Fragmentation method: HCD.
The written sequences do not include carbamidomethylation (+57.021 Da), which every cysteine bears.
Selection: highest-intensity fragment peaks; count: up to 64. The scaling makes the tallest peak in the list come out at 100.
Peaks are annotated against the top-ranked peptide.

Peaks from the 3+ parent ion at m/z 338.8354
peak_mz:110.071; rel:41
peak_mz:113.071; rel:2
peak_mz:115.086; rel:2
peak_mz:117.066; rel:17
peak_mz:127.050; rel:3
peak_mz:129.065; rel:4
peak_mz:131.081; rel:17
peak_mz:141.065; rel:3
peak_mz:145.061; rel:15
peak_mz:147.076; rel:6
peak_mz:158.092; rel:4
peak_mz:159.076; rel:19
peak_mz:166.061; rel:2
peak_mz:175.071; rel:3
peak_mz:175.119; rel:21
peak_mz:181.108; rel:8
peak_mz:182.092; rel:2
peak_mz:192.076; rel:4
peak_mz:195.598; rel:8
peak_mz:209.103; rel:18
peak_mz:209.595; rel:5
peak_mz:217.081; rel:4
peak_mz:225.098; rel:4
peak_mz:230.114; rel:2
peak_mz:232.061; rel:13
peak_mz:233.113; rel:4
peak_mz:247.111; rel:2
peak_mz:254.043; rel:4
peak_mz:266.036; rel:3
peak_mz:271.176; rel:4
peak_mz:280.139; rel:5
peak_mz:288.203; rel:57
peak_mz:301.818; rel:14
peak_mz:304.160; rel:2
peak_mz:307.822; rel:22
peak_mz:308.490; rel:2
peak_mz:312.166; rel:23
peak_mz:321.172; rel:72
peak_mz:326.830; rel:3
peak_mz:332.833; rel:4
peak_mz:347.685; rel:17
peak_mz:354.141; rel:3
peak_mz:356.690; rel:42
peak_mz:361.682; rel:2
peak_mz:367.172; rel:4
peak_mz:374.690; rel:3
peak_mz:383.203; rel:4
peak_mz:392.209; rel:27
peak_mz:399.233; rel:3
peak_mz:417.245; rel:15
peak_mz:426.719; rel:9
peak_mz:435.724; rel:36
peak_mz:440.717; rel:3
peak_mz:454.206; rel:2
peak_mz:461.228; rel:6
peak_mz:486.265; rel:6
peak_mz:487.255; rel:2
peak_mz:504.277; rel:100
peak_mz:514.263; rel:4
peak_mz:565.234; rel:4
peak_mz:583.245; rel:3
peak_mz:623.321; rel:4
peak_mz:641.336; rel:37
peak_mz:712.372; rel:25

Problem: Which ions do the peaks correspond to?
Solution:
immonium H: 110.071
a2: 117.066
b2-H2O: 127.050
internal SA-CO: 131.081
internal SA-H2O: 141.065
b2: 145.061
internal SS-CO: 147.076
y1-NH3: 158.092
internal SA: 159.076
internal SS: 175.071
y1: 175.119
internal AH-CO: 181.108
internal AH: 209.103
internal SE: 217.081
internal HS: 225.098
internal SAA: 230.114
b6-H2O 2+: 247.111
y2-NH3: 271.176
internal AAH: 280.139
y2: 288.203
y5-H2O 2+: 312.166
y5 2+: 321.172
precursor-H2O 3+: 332.833
y6-H2O 2+: 347.685
internal HSE: 354.141
y6 2+: 356.690
internal SAAH: 367.172
y7-H2O 2+: 383.203
y7 2+: 392.209
y3-H2O: 399.233
y3: 417.245
y8-H2O 2+: 426.719
y8 2+: 435.724
y4-H2O: 486.265
y4-NH3: 487.255
y4: 504.277
y5-H2O: 623.321
y5: 641.336
y6: 712.372

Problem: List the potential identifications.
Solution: GSSAAHSEIR
Certainty: confident, 99%

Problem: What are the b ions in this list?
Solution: b2.

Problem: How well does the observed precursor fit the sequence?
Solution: The m/z should be 338.8370 in theory, so the error is -4.6 ppm.

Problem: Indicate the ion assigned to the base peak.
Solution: The peak at m/z 504.277 is assigned to y4, which represents the last 4 residues (SEIR), charge 1+.

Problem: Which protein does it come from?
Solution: Protein FAM118B (FAM118B, Q9BPY3), residues 338 to 347.